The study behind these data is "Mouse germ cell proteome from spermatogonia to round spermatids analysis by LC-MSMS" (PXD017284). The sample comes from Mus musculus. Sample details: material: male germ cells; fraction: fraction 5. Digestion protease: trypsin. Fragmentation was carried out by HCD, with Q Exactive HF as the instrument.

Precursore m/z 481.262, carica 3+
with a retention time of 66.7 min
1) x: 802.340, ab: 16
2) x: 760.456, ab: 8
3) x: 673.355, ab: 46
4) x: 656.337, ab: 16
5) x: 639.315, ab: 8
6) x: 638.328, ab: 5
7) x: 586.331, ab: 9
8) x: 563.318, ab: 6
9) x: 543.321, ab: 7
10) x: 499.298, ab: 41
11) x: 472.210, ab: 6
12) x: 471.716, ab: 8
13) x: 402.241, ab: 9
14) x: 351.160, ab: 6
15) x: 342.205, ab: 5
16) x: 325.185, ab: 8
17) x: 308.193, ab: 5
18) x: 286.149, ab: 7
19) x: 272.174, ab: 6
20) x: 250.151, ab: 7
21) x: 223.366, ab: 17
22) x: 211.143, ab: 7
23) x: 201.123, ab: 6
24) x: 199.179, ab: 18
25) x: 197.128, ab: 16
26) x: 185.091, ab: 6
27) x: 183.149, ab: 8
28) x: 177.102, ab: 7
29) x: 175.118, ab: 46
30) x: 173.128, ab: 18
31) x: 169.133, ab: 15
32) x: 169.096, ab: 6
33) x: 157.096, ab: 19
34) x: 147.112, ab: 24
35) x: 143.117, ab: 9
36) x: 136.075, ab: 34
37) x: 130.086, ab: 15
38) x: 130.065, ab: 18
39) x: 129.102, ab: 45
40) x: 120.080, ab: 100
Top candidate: SPPLNFLSSPVQR
Match probability: 99%
Other candidates: none close
PTMs: none
Chemical formula: C65H104N18O19
Share of listed intensity explained: 61%
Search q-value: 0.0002
From protein: Exportin-4 (Xpo4, Q9ESJ0)
Residues: 737-749
Species: Mus musculus
Measured neutral mass: 1440.764 Da
Order not shown by the fragments: S1-P2, P3-F6, V11-Q12
Assigned peaks:
175.118: y1
402.241: y3
499.298: y4
250.151: y4^2
586.331: y5
673.355: y6
185.091: b2
656.337: b6
286.149: y2-17
638.328: b6-18
639.315: b6-17
157.096: a2
169.133: internal PV-28
173.128: internal LS-28
183.149: internal PL-28
197.128: internal PV
201.123: internal LS
211.143: internal PL
308.193: internal PPL
325.185: internal PLN
120.080: immonium F